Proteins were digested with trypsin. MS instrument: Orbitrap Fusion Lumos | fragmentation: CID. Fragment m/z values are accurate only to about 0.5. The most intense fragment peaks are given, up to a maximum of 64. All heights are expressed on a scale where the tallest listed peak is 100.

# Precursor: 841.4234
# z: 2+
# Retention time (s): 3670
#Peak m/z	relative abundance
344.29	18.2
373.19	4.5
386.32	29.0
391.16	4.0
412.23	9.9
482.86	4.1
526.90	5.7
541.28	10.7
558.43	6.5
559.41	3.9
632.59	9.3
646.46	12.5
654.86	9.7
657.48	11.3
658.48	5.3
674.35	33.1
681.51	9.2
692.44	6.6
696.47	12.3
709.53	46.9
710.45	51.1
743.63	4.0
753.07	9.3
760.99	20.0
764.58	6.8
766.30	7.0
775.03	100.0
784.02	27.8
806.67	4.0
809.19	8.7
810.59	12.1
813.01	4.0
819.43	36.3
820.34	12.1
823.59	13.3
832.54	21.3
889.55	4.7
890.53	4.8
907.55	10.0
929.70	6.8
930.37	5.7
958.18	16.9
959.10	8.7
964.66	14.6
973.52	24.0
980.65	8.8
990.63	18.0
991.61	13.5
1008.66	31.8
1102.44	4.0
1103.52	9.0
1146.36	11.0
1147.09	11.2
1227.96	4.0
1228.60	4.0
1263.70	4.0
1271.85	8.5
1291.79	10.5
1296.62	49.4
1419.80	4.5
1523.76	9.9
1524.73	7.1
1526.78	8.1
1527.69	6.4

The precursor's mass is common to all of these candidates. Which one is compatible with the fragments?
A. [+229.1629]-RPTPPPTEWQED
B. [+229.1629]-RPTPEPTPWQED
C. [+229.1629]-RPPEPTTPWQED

C, peptide [+229.1629]-RPPEPTTPWQED. b and y ions matched in the spectrum: 10 for A, 14 for B and 16 for C.

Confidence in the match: near certain, 99%
Explained peaks:
- y3-H2O+, 373.19
- b1+, 386.32
- y3+, 391.16
- b9++, 646.46
- y5+, 674.35
- a4+, 681.51
- b4-NH3+, 692.44
- b4+, 709.53
- b10++, 710.45
- b11++, 775.03
- b5+, 806.67
- precursor-H2O++, 832.54
- b6-H2O+, 889.55
- b6-NH3+, 890.53
- b6+, 907.55
- y8+, 973.52
- a7+, 980.65
- b7-H2O+, 990.63
- b7+, 1008.66
- y9+, 1102.44
- a9+, 1263.70
- b9+, 1291.79
- y11+, 1296.62
- b10+, 1419.80